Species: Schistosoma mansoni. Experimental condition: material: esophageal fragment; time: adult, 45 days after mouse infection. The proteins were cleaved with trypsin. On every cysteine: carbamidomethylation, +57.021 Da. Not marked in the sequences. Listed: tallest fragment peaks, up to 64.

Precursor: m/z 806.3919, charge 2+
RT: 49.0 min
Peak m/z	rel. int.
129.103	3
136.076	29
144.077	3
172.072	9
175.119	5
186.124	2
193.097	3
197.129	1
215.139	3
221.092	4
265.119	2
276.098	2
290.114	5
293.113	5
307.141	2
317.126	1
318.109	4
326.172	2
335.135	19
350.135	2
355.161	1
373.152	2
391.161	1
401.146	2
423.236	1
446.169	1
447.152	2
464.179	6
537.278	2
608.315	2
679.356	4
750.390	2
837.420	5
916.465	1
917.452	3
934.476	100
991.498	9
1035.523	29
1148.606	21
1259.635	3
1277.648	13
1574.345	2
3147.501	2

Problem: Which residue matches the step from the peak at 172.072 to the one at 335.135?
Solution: The step is 163.063; tyrosine (Y) has residue mass 163.063 and matches it.

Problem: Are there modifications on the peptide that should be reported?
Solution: Nope.

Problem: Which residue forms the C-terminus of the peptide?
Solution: Arginine, R.

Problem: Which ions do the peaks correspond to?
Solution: 175.119 y1 | 423.236 y3 | 537.278 y4 | 608.315 y5 | 679.356 y6 | 750.390 y7 | 837.420 y8 | 934.476 y9 | 1035.523 y10 | 1148.606 y11 | 1277.648 y12 | 172.072 b2 | 335.135 b3 | 464.179 b4 | 916.465 y9-H2O | 917.452 y9-NH3 | 1259.635 y12-H2O | 317.126 b3-H2O | 318.109 b3-NH3 | 446.169 b4-H2O | 447.152 b4-NH3 | 144.077 a2 | 307.141 a3 | 193.097 internal GY-CO | 197.129 internal LT-H2O | 215.139 internal LT | 221.092 internal GY | 265.119 internal YE-CO | 293.113 internal YE | 350.135 internal GYE | 136.076 immonium Y

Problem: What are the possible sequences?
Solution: NGYELTPSAAANFTR
Estimated probability: 99%
Next best: none

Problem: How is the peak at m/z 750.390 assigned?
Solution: The ion observed at m/z 750.390 is y7. It represents the last 7 residues (AAANFTR), charge 1+.

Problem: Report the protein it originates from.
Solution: Proteasome subunit beta (A0A3Q0KHT5), residues 63 to 77.

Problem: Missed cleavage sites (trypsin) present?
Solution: The peptide contains none.

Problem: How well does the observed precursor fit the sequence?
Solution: That is an error of +0.2 ppm, since the calculated m/z is 806.3917.